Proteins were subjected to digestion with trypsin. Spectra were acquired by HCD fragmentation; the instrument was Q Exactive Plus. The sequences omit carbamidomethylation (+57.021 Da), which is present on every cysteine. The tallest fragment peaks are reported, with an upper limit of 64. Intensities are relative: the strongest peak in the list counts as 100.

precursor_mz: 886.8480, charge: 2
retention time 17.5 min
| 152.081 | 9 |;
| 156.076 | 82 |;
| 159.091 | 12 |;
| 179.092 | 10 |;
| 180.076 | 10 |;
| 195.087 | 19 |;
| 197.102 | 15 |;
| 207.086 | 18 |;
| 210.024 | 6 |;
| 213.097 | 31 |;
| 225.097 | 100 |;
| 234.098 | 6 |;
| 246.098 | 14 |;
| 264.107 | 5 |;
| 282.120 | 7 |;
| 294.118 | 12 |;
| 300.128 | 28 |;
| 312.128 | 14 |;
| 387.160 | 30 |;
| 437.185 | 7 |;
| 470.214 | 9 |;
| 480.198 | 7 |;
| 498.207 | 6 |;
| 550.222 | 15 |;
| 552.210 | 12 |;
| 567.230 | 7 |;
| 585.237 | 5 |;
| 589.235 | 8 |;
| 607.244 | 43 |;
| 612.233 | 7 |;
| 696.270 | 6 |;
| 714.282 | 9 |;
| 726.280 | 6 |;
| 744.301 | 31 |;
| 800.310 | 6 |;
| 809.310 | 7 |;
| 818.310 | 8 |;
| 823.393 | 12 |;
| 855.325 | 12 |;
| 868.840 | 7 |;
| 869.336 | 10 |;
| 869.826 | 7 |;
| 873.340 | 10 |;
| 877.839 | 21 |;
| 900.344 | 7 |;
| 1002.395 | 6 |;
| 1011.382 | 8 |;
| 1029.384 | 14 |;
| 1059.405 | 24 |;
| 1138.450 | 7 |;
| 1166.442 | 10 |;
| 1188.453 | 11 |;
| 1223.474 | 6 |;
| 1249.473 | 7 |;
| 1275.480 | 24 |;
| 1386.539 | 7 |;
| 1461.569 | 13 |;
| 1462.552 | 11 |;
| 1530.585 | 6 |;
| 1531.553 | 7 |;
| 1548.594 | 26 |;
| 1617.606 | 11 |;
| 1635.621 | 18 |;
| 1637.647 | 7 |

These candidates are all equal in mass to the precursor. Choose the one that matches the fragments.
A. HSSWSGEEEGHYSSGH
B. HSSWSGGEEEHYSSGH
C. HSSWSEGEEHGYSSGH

Best fit: C

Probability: 99%
Fragment matches: 156.076 y1, 213.097 y2, 300.128 y3, 387.160 y4, 550.222 y5, 607.244 y6, 744.301 y7, 873.340 y8, 1002.395 y9, 1059.405 y10, 1188.453 y11, 1275.480 y12, 1461.569 y13, 1548.594 y14, 1635.621 y15, 818.310 y15^2, 225.097 b2, 312.128 b3, 498.207 b4, 585.237 b5, 714.282 b6, 900.344 b8, 1029.384 b9, 1166.442 b10, 1223.474 b11, 612.233 b11^2, 1386.539 b12, 1617.606 b15, 809.310 b15^2, 195.087 y2-18, 282.120 y3-18, 589.235 y6-18, 855.325 y8-18, 1530.585 y14-18, 207.086 b2-18, 294.118 b3-18, 480.198 b4-18, 567.230 b5-18, 696.270 b6-18, 1011.382 b9-18, 800.310 b15-18^2, 197.102 a2, 470.214 a4, 1138.450 a10, 877.839 parent-18^2, 159.091 immonium W